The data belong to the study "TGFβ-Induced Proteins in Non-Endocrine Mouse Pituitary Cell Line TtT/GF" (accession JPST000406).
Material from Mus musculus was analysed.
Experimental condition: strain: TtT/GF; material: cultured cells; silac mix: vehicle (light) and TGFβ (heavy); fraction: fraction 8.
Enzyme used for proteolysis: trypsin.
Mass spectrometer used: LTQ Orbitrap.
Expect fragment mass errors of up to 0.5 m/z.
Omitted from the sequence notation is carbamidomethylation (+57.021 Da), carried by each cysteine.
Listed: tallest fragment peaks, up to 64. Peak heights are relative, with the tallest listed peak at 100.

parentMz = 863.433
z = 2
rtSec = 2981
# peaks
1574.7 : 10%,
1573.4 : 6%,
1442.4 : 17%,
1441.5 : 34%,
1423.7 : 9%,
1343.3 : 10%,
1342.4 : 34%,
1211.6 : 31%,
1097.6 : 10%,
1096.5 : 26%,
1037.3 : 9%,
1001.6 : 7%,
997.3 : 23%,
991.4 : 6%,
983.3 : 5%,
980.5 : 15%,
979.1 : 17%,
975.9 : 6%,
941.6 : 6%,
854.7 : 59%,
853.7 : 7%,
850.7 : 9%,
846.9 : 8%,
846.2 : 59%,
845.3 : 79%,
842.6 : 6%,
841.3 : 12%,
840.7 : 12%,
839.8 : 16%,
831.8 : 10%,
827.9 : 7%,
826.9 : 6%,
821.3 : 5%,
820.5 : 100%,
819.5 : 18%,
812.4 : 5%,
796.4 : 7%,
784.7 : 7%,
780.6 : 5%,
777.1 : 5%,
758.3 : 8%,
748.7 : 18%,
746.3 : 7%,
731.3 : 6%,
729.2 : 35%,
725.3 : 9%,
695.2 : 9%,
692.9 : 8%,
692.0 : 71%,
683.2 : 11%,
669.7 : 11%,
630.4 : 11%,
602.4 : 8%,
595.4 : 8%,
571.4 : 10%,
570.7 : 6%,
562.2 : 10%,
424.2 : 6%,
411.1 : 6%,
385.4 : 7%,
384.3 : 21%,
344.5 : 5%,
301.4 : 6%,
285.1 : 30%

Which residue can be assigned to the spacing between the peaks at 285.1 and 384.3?
The gap amounts to 99.2; the matching residue is valine (V) at residue mass 99.1.

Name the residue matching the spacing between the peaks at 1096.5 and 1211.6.
Subtraction gives 115.1, which matches the residue mass of aspartate (D) (115.0).

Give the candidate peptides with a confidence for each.
FHVMDVQGSTEASAIK(+6) [confident, 99%]

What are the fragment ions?
b2 285.1
b3 384.3
b3 isotope 385.4
y4 424.2
b5 630.4
b13²⁺ 695.2
y7 725.3
b6 729.2
y8 812.4
precursor-H2O²⁺ 854.7
y10-NH3 980.5
b9-H2O 983.3
y10 997.3
b9 1001.6
y11 1096.5
y11 isotope 1097.6
y12 1211.6
y13 1342.4
y13 isotope 1343.3
y14-H2O 1423.7
y14 1441.5
y14 isotope 1442.4

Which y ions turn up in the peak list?
y4, y7, y8, y10, y11, y12, y13 and y14.

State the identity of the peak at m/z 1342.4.
The signal at m/z 1342.4 corresponds to y13, namely the last 13 residues (MDVQGSTEASAIK), charge 1+.

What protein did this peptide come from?
Protein disulfide-isomerase A4 (Pdia4, P08003), residues 364 to 379.

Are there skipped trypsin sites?
None were missed.